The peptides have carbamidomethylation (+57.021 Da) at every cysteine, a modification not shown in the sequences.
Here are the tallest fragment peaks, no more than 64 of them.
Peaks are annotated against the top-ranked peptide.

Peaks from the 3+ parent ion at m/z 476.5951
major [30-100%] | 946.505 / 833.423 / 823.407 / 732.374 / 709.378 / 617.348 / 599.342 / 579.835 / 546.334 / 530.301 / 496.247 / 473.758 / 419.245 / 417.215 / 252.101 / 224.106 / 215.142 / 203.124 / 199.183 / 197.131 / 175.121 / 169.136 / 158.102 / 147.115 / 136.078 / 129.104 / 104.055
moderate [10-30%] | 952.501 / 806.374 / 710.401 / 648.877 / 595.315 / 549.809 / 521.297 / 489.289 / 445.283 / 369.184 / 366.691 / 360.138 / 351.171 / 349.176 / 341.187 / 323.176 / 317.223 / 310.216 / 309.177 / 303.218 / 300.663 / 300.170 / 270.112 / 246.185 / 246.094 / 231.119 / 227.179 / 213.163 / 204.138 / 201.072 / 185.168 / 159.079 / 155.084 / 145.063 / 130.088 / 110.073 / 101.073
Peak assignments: 175.121: y1 | 303.218: y2 | 489.289: y4 | 617.348: y5 | 309.177: y5++ | 732.374: y6 | 366.691: y6++ | 833.423: y7 | 417.215: y7++ | 946.505: y8 | 473.758: y8++ | 530.301: y9++ | 579.835: y10++ | 419.245: y11+++ | 270.112: b3 | 369.184: b4 | 300.170: y5-H2O++ | 300.663: y5-NH3++ | 521.297: y9-H2O++ | 252.101: b3-H2O | 351.171: b4-H2O | 145.063: a2 | 341.187: a4 | 310.216: int. PVI | 101.073: Q immonium
Possible identities:
* DGPVILTDQGEKR	0.99
Mods: none
Monoisotopic mass: 1426.7416 Da
Mass error: +15.3 ppm
Explained intensity: 37%
Cleavages seen: 10 of 12
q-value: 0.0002
From protein: Methionine aminopeptidase (mapA, A0A2X0QEF2)
Order not fixed by the main ion series: D1-G2, G10-E11

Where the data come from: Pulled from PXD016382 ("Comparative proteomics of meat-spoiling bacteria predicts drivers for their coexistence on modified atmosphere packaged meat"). Conditions of this sample: material: bacterial cells; medium: meat simulation medium; time: exponential growth phase. Digestion was done with trypsin. Spectra were recorded on Q Exactive HF-X using HCD fragmentation.